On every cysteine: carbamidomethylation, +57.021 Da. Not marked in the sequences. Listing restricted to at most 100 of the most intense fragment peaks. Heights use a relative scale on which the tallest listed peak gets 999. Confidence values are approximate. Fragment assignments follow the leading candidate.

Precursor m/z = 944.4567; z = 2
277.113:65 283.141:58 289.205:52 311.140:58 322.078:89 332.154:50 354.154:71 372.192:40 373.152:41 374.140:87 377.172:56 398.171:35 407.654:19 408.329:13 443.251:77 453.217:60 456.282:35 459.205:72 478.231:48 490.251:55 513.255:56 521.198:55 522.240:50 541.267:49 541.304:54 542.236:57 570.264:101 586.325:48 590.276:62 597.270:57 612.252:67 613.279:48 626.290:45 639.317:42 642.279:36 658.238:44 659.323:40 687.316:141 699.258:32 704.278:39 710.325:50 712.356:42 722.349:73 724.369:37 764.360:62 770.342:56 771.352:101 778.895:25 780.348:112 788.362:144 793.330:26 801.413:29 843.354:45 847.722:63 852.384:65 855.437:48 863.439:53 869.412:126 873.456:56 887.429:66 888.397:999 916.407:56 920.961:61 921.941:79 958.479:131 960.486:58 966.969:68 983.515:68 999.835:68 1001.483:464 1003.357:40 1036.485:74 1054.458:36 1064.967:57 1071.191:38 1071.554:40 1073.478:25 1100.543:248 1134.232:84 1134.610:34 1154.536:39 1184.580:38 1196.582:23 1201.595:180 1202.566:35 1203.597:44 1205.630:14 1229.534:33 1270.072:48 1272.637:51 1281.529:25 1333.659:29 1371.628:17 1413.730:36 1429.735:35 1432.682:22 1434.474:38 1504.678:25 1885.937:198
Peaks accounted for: y8 (888.397) | y9 (1001.483) | y10 (1100.543) | y11 (1201.595) | b7 (788.362) | b6 (687.316) | b8-H2O (869.412) | b8 (887.429) | internal FFSA (453.217) | a2 (283.141) | b2 (311.140) | b7-H2O (770.342) | y12 (1272.637) | a6 (659.323) | y11-NH3 (1184.580) | b12 (1371.628)
Call: YFFSAATVIPNCGGDLR (probable, 90%)
Mass error: +0.2 ppm | Share of listed intensity explained: 38% | Protein match: CUB and zona pellucida-like domain-containing protein 1 (Cuzd1, P70412) | Observed mass: 1886.899 Da | Specificity: one end was not made by the enzyme | Stretches of unproven order: Y1-F2, F3-A5, P10-C12, G13-R17

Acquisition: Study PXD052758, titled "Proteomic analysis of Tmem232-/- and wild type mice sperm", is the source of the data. This one is from Mus musculus. Recorded for this sample: material: sperm from caudal epididymis; time: 8 weeks old; multiplexed genotypes: Tmem232 knockout and wild type. Proteins were cut into peptides with trypsin. The instrument was timsTOF Pro. The software merged each recognised isotope cluster into one peak at charge 1.